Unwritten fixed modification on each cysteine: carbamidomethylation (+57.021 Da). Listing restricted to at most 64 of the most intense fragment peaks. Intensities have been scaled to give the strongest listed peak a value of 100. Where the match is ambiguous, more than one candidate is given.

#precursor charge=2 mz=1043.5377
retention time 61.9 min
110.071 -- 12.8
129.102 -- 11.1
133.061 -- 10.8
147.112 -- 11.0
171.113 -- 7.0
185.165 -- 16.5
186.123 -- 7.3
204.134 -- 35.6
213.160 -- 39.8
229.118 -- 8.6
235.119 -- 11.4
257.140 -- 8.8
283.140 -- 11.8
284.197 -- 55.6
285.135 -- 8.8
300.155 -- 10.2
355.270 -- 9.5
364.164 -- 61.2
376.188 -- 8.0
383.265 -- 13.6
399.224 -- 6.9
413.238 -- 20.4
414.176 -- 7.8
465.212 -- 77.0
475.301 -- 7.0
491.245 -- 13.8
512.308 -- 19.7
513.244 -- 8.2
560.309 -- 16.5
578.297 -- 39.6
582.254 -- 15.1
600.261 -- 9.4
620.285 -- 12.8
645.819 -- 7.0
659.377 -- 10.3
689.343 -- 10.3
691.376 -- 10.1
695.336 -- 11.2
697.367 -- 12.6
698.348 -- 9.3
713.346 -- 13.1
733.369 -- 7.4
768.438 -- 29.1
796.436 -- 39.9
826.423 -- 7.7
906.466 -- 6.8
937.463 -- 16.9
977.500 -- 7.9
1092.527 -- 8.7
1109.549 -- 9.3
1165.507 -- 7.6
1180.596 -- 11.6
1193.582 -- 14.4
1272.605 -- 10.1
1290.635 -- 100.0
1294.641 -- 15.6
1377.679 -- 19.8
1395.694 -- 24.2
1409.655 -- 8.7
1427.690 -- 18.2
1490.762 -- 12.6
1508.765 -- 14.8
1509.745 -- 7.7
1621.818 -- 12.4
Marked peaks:
imm(H) 110.07
y1-H2O 129.10
y1 147.11
internal AV 171.11
a2 185.17
y2-H2O 186.12
y2 204.13
b2 213.16
internal VE 229.12
internal HP 235.12
internal FH-CO 257.14
b3 284.20
internal FH 285.14
internal AVE 300.16
a4 355.27
y3 364.16
internal VEF 376.19
b4 383.27
internal LAVE 413.24
internal EFH 414.18
y4 465.21
b5 512.31
internal VEFH 513.24
y5 578.30
internal PTDANT 600.26
y12^2 645.82
b6 659.38
b13-H2O^2 689.34
y6 691.38
b13^2 698.35
a7 768.44
b7 796.44
y8 906.47
y17^2 937.46
y9 977.50
y10 1092.53
b10 1109.55
b11 1180.60
y11 1193.58
y12 1290.64
b12 1294.64
b13-H2O 1377.68
b13 1395.69
y13 1427.69
b14-H2O 1490.76
b14 1508.77
Matches:
1. VLAVEFHPTDANTIITCGK (prob. 99%)
PTMs: only the fixed ones | Formula: C92H148N24O29S | Intensity explained: 83% | Bonds covered: 17 of 18 | Source protein: Echinoderm microtubule-associated protein-like 4 (EML4, Q9HC35) | Precursor neutral mass: 2085.061 Da | Order not shown by the fragments: V1-L2

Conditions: organism=Homo sapiens. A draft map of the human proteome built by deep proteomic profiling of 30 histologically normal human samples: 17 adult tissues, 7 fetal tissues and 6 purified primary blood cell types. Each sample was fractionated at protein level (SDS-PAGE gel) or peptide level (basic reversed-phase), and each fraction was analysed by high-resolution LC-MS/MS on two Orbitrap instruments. The sample: clinical group: histologically normal; time: adult; material: B cells; extract: basic reversed-phase peptide fractionation; method: basic reversed-phase fractionation, LTQ Orbitrap Elite; fraction: 20. The data were collected using HCD fragmentation.